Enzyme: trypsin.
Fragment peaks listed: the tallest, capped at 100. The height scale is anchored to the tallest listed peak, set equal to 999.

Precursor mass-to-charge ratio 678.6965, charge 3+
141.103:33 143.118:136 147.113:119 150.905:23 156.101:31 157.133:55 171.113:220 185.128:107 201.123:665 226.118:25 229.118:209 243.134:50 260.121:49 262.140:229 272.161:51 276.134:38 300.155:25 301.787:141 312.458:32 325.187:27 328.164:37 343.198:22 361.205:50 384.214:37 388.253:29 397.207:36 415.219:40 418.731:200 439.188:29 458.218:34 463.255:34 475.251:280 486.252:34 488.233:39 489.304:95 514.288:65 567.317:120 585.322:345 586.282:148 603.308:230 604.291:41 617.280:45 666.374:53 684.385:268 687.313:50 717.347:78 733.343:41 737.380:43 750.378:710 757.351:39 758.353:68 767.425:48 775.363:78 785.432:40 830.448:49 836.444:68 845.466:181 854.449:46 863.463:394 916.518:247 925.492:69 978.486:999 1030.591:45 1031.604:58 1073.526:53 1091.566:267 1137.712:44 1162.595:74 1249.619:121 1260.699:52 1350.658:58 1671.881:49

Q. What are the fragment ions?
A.
a2: 143.118
y1: 147.113
internal AL-CO: 157.133
b2: 171.113
internal AL: 185.128
internal VT: 201.123
internal ID: 229.118
internal LE: 243.134
internal TSA: 260.121
y2: 262.140
internal TAV: 272.161
internal FQ: 276.134
internal AID: 300.155
y3-H2O: 343.198
y3: 361.205
internal ALET: 415.219
y4-NH3: 458.218
y4: 475.251
b5: 514.288
b6-H2O: 567.317
b6: 585.322
y5-NH3: 586.282
y5: 603.308
b7-H2O: 666.374
b7: 684.385
y6-NH3: 733.343
y6: 750.378
b8-H2O: 767.425
b8: 785.432
y7-H2O: 845.466
b9-H2O: 854.449
y7: 863.463
b10-H2O: 925.492
y8: 978.486
y9: 1091.566
y10: 1162.595
y11: 1249.619

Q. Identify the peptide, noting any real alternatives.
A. VALETAVTSAIDLFQNVDK
Est. probability: 0.99

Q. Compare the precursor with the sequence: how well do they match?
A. We calculate m/z 678.6966, so the error is -0.2 ppm.

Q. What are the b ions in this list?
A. b2, b5, b6, b7 and b8.

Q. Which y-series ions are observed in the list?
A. y1, y2, y3, y4, y5, y6, y7, y8, y9, y10 and y11.